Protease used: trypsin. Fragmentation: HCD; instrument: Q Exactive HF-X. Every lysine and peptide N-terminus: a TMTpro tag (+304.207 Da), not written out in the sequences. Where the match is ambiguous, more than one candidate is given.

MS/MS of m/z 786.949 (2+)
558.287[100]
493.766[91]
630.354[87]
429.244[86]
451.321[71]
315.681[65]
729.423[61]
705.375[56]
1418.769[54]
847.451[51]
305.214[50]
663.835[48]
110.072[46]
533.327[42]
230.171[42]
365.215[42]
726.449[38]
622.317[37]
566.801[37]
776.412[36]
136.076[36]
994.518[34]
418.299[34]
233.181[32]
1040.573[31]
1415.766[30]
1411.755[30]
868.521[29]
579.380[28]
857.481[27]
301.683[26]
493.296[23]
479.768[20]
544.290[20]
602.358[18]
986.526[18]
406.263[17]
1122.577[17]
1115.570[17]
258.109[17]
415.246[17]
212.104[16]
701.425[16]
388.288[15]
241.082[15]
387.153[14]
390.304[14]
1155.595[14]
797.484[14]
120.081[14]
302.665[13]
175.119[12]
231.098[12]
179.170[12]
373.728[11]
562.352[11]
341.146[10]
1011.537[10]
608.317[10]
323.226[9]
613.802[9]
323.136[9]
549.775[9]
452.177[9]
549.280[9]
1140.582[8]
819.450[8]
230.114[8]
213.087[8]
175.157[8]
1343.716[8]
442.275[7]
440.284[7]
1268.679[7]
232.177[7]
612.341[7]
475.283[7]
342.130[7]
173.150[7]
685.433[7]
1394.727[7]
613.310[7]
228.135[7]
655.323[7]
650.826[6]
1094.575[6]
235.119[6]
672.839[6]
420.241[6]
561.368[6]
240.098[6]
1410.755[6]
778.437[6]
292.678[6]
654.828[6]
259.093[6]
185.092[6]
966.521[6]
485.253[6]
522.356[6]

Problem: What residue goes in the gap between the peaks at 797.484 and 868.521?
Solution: Here the gap is 71.037, a match for alanine (A) with its residue mass of 71.037.

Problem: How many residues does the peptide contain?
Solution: Length: 9 residues.

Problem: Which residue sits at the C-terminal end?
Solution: Lysine, symbol K.

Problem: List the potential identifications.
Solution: LDGDAAFQK
Confidence: 99%

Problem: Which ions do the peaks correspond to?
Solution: 451.321 (y1+); 579.380 (y2+); 726.449 (y3+); 797.484 (y4+); 868.521 (y5+); 1040.573 (y7+); 1155.595 (y8+); 418.299 (b1+); 533.327 (b2+); 705.375 (b4+); 776.412 (b5+); 847.451 (b6+); 994.518 (b7+); 1122.577 (b8+); 561.368 (y2-H2O+); 966.521 (y6-NH3+); 390.304 (a1+); 562.352 (a3+); 819.450 (a6+); 1094.575 (a8+); 778.437 (p-NH3++); 258.109 (DAA internal); 120.081 (immonium F); 305.214 (whole tag)